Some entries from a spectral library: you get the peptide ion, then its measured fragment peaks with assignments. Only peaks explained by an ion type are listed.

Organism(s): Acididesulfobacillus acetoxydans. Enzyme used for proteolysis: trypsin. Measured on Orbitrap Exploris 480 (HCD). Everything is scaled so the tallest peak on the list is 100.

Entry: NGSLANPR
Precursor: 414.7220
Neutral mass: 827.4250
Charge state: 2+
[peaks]
112.0876,11 = imm R-NH3
144.0782,18 = a2+
155.0457,32 = b2-NH3+
158.0947,10 = y1-NH3+
172.0731,49 = b2+
175.1198,100 = y1+
241.0943,17 = b3-H2O+
255.1468,16 = y2-NH3+
259.1042,11 = b3+
272.1729,24 = y2+
283.1411,34 = internal-ANP
386.2162,58 = y3+
405.7159,11 = parent-H2O++
457.2538,82 = y4+
570.3397,69 = y5+
657.3695,35 = y6+
696.3800,31 = y7-H2O+
714.3946,28 = y7+
END
Est. probability: 99%

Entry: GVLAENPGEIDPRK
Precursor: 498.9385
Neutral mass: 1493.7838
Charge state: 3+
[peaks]
102.0556,7 = imm E
129.1030,100 = a2+
129.1149,5 = imm R
147.1137,8 = y1+
157.0978,28 = b2+
270.1838,11 = b3+
284.1257,5 = internal-PGE
314.1751,7 = internal-LAE
315.1318,9 = internal-AEN
383.2416,7 = y3-NH3+
400.2692,85 = y3+
456.2548,53 = y8++
512.2357,20 = internal-PGEID
513.2746,23 = y9++
568.7870,8 = y10-H2O++
577.7939,10 = y10++
613.3132,23 = y11++
669.8572,12 = y12++
796.4373,6 = y7-H2O+
814.4476,12 = y7+
911.5006,47 = y8+
1025.5349,6 = y9+
END
Est. probability: 99%